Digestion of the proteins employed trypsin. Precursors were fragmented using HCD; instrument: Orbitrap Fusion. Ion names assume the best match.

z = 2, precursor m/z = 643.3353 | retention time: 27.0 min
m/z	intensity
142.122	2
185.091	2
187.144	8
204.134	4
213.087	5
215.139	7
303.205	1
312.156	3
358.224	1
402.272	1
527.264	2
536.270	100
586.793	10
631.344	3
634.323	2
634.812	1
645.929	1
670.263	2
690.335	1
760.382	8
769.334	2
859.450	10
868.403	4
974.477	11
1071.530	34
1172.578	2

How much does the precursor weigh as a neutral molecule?
Multiplying (m/z − 1.00728) by 2 gives a neutral mass of 1284.656 Da.

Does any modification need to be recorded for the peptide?
No.

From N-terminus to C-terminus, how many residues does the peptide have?
The peptide is 12 residues long.

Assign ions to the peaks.
204.134  y2
303.205  y3
402.272  y4
631.344  y6
760.382  y7
859.450  y8
974.477  y9
1071.530  y10
536.270  y10++
1172.578  y11
586.793  y11++
215.139  b2
527.264  y10-H2O++
187.144  a2
634.323  precursor-H2O++
185.091  internal PD-CO
213.087  internal PD
312.156  internal PDV
670.263  internal PDVEND

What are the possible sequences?
ITPDVENDVVGK (0.99)

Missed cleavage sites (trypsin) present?
There are none.